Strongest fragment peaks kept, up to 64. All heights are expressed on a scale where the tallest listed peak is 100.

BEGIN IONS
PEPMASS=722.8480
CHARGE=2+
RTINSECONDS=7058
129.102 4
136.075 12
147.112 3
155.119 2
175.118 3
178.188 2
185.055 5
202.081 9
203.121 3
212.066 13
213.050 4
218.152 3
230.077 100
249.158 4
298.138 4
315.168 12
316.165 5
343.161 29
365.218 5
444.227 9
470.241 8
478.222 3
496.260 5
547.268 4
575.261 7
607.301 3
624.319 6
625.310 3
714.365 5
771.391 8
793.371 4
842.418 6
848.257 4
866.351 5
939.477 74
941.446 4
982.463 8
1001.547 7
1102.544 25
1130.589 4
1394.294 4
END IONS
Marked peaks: y1 +K 147.112, y2 +A 218.152, y3 +F 365.218, y4 +M 496.260, y5 +Q 624.319, y6 +F 771.391, y7 +A 842.418, y8 +P 939.477, y8^2+ 470.241, y9 +Y 1102.544, b2 +DN 230.077, b3 +I 343.161, y1-H2O 129.102, y5-NH3 607.301, b2-H2O 212.066, b2-NH3 213.050, a2 202.081, a3 315.168, internal PAF 316.165, internal PAFQ 444.227, internal PAFQM 575.261, imm(Y) 136.075
Top hit: DNIYPAFQMFAK
How sure: almost certain, 99%
PTMs: none | Formula: C68H97N15O18S | Theoretical neutral mass: 1443.6857 Da | Matched intensity: 82% | Cleavages seen: 10 of 11 | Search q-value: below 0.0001

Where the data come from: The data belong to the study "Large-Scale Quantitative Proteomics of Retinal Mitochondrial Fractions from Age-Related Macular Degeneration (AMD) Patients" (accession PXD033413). This one is from Homo sapiens. Conditions of this sample: material: retinal pigment epithelium, organelle-enriched fraction; clinical group: early AMD (Minnesota Grading System stage 2). Proteins were digested with trypsin. The experiment used Orbitrap Fusion Lumos as its mass spectrometer.